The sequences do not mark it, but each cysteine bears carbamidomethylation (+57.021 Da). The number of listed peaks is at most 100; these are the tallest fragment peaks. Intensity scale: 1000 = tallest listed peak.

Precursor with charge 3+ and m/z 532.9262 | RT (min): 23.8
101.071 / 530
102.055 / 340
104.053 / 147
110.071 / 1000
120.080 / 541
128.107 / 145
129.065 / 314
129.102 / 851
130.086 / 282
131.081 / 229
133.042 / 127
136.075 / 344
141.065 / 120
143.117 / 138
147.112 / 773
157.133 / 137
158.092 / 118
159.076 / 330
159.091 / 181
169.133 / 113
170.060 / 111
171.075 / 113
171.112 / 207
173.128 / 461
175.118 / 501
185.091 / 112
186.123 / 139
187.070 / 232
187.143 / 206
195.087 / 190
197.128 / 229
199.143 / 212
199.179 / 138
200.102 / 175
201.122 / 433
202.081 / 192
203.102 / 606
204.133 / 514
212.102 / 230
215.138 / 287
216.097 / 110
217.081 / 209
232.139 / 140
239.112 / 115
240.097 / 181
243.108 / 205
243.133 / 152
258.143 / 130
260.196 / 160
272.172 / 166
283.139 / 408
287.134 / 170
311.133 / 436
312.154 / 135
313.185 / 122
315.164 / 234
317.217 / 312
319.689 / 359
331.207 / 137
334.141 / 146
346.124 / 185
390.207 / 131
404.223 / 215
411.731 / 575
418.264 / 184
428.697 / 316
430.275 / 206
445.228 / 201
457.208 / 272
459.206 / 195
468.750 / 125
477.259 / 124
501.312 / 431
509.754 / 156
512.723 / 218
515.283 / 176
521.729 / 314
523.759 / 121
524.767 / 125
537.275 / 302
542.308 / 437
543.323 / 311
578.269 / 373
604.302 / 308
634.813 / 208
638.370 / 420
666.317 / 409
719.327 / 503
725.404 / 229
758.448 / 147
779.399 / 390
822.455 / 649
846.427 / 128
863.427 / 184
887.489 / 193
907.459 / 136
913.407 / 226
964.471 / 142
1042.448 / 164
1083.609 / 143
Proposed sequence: EGAALLEGHDAEAGTR
Confidence: 99%
Modifications: none | Elemental formula: C65H105N21O26 | Theoretical neutral mass: 1595.7540 Da | Bonds covered: 10 of 15 | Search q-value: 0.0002 | Neutral mass: 1595.757 Da | Termini: one end was not made by the enzyme | Residues whose order the peaks leave open: E1-G2, A11-E12, A13-T15
Matched peaks:
| m/z | ion |
|---|---|
| 175.12 | y1 +R |
| 404.22 | y4 +AGT |
| 604.30 | y6 +AE |
| 719.33 | y7 +D |
| 428.70 | y8(2+) +H |
| 913.41 | y9 +G |
| 457.21 | y9(2+) |
| 1042.45 | y10 +E |
| 521.73 | y10(2+) |
| 578.27 | y11(2+) +L |
| 634.81 | y12(2+) +L |
| 187.07 | b2 +EG |
| 158.09 | y1-17 |
| 512.72 | y10-18(2+) |
| 240.10 | b3-18 |
| 311.13 | b4-18 |
| 102.06 | a1 |
| 159.08 | a2 |
| 200.10 | GAA internal |
| 313.19 | GAAL internal |
| 110.07 | H immonium |

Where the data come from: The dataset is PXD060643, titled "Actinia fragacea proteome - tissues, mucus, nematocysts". Sample origin: Actinia fragacea. Recorded for this sample: extract: SDT buffer protein extract, trypsin digest. Enzymatic digestion was performed using trypsin. The instrument used was Q Exactive HF.